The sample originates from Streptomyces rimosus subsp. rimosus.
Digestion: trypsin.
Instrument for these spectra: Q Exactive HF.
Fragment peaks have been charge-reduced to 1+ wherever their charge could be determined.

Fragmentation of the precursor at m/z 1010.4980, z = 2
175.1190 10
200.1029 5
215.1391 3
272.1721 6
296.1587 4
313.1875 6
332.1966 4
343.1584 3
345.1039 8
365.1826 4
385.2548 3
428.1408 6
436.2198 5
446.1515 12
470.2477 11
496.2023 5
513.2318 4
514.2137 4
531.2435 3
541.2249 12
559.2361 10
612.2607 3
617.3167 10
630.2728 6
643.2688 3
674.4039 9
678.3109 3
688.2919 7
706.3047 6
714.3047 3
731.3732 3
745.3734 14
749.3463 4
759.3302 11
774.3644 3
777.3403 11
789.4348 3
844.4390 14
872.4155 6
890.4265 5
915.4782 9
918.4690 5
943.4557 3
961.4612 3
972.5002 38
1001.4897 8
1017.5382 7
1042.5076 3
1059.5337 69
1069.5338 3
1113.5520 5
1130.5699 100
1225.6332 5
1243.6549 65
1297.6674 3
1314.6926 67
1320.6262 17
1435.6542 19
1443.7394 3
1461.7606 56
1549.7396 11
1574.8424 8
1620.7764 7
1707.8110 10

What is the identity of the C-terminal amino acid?
R, arginine.

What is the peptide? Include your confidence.
GGDDTLFALASGAVQFGTHR
Assignment confidence: confident, 99%

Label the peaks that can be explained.
175.12	y1
215.14	int. TL
332.20	int. LFA
345.10	b4
428.14	b5-H2O
446.15	b5
470.25	y4
531.24	a6
541.22	b6-H2O
559.24	b6
617.32	y5
678.31	a7
688.29	b7-H2O
706.30	b7
745.37	y6
749.35	a8
759.33	b8-H2O
777.34	b8
844.44	y7
872.42	b9-H2O
890.43	b9
915.48	y8
943.46	b10-H2O
961.46	b10
972.50	y9
1001.49	p-H2O++
1042.51	y10-NH3
1059.53	y10
1113.55	y11-NH3
1130.57	y11
1225.63	y12-H2O
1243.65	y12
1297.67	y13-NH3
1314.69	y13
1443.74	y14-H2O
1461.76	y14
1574.84	y15

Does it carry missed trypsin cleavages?
The peptide contains none.

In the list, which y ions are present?
y1, y4, y5, y6, y7, y8, y9, y10, y11, y12, y13, y14 and y15.